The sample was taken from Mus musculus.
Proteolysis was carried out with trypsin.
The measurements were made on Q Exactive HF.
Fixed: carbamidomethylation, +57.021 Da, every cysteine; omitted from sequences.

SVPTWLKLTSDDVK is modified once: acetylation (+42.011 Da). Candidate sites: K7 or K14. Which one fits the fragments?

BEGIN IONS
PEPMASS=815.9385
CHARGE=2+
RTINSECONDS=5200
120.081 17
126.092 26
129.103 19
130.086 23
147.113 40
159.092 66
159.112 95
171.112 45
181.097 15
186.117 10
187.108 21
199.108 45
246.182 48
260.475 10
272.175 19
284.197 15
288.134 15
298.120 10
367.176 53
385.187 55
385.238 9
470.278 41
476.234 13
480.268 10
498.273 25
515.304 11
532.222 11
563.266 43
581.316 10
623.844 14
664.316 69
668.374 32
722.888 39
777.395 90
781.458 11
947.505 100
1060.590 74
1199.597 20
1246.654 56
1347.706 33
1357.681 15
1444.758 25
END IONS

The fragment evidence, y2+ at 246.182, y6+ at 664.316 and y7+ at 777.395, agrees with K7 but not with K14. The site is K7, that is, SVPTWLK(+42.01)LTSDDVK.

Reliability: 0.99
Assigned peaks:
147.113,y1+ +K
246.182,y2+ +V
476.234,y4+ +DD
563.266,y5+ +S
664.316,y6+ +T
777.395,y7+ +L
947.505,y8+ +K(+42.01)
1060.590,y9+ +L
1246.654,y10+ +W
623.844,y10++
1347.706,y11+ +T
1444.758,y12+ +P
722.888,y12++
187.108,b2+ +SV
129.103,y1-H2O+
130.086,y1-NH3+
159.112,a2+
171.112,internal PT-CO
181.097,internal PT-H2O
199.108,internal PT
284.197,internal LK(+42.01)
288.134,internal TW
367.176,internal PTW-H2O
385.187,internal PTW
470.278,internal WLK(+42.01)
498.273,internal PTWL
668.374,internal PTWLK(+42.01)
781.458,internal PTWLK(+42.01)L
126.092,imm K(ac)-NH3
159.092,imm W